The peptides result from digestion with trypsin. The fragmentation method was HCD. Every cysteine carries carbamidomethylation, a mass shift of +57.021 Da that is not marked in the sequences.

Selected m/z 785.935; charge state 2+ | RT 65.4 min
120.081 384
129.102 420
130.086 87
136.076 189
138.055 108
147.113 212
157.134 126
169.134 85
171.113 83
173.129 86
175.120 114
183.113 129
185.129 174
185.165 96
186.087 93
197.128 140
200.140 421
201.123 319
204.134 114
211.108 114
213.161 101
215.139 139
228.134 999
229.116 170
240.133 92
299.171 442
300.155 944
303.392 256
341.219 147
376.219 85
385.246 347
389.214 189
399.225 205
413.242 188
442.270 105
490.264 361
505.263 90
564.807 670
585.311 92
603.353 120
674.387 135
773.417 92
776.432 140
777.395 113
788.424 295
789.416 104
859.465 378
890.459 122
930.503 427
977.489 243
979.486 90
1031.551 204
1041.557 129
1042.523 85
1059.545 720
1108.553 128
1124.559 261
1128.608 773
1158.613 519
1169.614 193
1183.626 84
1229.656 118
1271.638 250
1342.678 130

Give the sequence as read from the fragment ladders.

The precursor at m/z 785.935, charge 2+, has a neutral mass of 1569.855 Da.

We read the y series from the C-terminus, starting from water plus a proton (19.018):
y1 147.113: +128.095 = K
y2 204.134: +57.021 = G
y4 389.214: +185.080 = a gap (could be A + N, or G + Q, in either order)
y5 490.264: +101.050 = T
y6 603.353: +113.089 = L/I
y7 674.387: +71.034 = A
y8 788.424: +114.037 = N
y9 859.465: +71.041 = A
y10 930.503: +71.038 = A
y11 1059.545: +129.042 = E
y12 1158.613: +99.068 = V
Step from the last y ion to MH+: 412.25 = an open gap

Take a proton (1.007) as the start and read the b series from the N-terminus:
b2 185.129: +184.122 = a gap (could be A + L/I, in either order)
b3 300.155: +115.026 = D
b4 413.242: +113.087 = L/I

Reading, N- to C-terminus: [184.122]DLVEAANALT[185.080]GK (unresolved stretches are given as masses). Leu and Ile weigh the same, so both are written L.

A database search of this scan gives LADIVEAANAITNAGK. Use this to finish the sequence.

Gap 184.122 -> LA (184.121)
Gap 185.080 -> NA (185.080)
Its calculated mass is 1569.836 Da, and the precursor gives 1569.855.

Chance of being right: 0.90
Explained peaks: 129.102 [y_1-H2O] | 130.086 [y_1-NH3] | 147.113 [y_1] | 157.134 [a_2] | 185.129 [b_2] | 204.134 [y_2] | 299.171 [int NAI] | 300.155 [b_3] | 385.246 [a_4] | 389.214 [y_4] | 399.225 [int ADIV] | 413.242 [b_4] | 490.264 [y_5] | 603.353 [y_6] | 674.387 [y_7] | 788.424 [y_8] | 859.465 [y_9] | 930.503 [y_10] | 1042.523 [y_11-NH3] | 1059.545 [y_11] | 1158.613 [y_12]
Looks chimeric with: LNITPPASPVFGASAK [z=2] - 228.134 [b_2] | 341.219 [b_3] | 376.219 [y_4] | 442.270 [b_4] | 776.432 [y_8] | 1031.551 [y_11] | 1128.608 [y_12] | 1229.656 [y_13]